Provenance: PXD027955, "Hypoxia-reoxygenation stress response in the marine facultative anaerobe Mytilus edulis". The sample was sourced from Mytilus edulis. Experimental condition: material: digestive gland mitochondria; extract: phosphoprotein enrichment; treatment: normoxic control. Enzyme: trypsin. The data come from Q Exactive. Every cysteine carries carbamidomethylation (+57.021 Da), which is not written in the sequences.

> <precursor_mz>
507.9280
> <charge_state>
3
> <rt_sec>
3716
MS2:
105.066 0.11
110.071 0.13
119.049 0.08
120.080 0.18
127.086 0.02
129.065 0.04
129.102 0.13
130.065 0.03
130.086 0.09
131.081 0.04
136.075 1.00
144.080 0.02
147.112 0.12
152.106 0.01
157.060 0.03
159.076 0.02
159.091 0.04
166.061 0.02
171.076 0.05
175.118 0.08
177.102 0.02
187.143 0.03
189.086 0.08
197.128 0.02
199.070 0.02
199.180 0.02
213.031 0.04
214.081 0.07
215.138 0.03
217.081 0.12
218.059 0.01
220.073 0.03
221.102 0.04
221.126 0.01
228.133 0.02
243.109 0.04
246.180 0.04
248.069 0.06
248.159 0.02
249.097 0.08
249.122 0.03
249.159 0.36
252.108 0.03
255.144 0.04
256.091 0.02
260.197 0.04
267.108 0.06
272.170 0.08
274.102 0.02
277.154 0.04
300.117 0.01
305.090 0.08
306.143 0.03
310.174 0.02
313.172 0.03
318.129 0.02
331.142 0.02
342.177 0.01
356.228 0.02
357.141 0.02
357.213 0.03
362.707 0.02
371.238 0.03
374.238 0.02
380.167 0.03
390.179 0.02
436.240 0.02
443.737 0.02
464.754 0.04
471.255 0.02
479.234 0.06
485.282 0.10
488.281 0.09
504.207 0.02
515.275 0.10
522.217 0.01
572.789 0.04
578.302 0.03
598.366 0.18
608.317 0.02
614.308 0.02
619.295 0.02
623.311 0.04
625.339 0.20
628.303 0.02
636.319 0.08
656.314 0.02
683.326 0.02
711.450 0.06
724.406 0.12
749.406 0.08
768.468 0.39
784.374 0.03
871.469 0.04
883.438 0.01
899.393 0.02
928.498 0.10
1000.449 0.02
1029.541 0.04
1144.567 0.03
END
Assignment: YLTDTGFVHNQVK
Confidence: 99%
Chemical formula: C69H104N18O21; Monoisotopic mass: 1520.7623 Da; Protein's organism: Mytilus edulis; Observed mass: 1520.762 Da; Residues whose order the peaks leave open: Y1-L2
Assignments:
y1	147.11
y2	246.18
y3	374.24
y4	488.28
y5	625.34
y5^2+	313.17
y6	724.41
y6^2+	362.71
y7	871.47
y7^2+	436.24
y8	928.50
y8^2+	464.75
y9	1029.54
y9^2+	515.28
y10	1144.57
y10^2+	572.79
y11^2+	623.31
b2	277.15
y1-H2O	129.10
y1-NH3	130.09
y3-H2O	356.23
y3-NH3	357.21
y4-NH3	471.26
y5-NH3	608.32
y11-H2O^2+	614.31
a2	249.16
int. TG-CO	131.08
int. TG	159.08
int. LT-CO	187.14
int. TD-CO	189.09
int. LT-H2O	197.13
int. TD-H2O	199.07
int. LT	215.14
int. TD	217.08
int. QV	228.13
int. NQ	243.11
int. HN	252.11
int. DTG-H2O	256.09
int. DTG	274.10
int. TDT-H2O	300.12
int. TGF	306.14
int. TDT	318.13
int. NQV	342.18
int. HNQ	380.17
int. VHNQ	479.23
H immonium	110.07
F immonium	120.08
Y immonium	136.08
Probably co-isolated: SCGLLNVPR/2 at m/z 508.27, with y1 175.12, b2 248.07, y2 272.17, b3 305.09, y3 371.24, y4 485.28, y5 598.37, y6 711.45, y7 768.47